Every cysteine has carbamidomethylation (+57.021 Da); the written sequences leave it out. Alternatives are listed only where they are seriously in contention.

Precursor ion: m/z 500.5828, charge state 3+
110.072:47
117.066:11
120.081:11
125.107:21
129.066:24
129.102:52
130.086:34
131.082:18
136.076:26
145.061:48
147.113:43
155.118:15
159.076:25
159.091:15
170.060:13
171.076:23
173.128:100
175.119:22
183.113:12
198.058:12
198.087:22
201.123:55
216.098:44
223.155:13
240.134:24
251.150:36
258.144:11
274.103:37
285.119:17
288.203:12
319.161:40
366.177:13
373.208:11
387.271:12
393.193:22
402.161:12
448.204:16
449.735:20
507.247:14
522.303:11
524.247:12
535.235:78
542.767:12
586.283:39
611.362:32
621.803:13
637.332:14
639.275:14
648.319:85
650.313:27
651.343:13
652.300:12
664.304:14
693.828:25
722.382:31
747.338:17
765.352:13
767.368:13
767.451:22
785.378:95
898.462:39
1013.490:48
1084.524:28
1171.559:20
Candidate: LSGASADIHLSEGDK (confidence 99%)
Precursor mass error: +0.1 ppm; Intensity explained: 75%; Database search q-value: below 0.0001; Source protein: Persulfide dioxygenase ETHE1, mitochondrial (ethe1, A0A8P4KDW4); Protein positions: 148-162; Residues whose order the peaks leave open: G13-D14
Fragment ions:
110.072 imm(H)
117.066 int. SG-CO
129.066 int. GA
129.102 y1-H2O
130.086 y1-NH3
131.082 int. AS-CO
145.061 int. SG
147.113 y1
159.076 int. AS
173.128 a2
183.113 b2-H2O
198.087 int. SGA-H2O
201.123 b2
216.098 int. SGA
223.155 int. IH-CO
240.134 b3-H2O
251.150 int. IH
258.144 b3
274.103 int. SAD
319.161 y3
366.177 int. DIH
393.193 y7++
448.204 y4
449.735 y8++
507.247 y9++
535.235 y5
542.767 y10++
586.283 y11++
621.803 y12++
648.319 y6
650.313 y13++
693.828 y14++
767.368 y7-H2O
785.378 y7
898.462 y8
1013.490 y9
1084.524 y10
1171.559 y11

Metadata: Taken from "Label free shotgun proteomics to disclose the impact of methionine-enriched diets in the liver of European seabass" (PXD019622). The sample originates from Dicentrarchus labrax. Proteolysis was carried out with trypsin. The spectra were recorded on Q Exactive.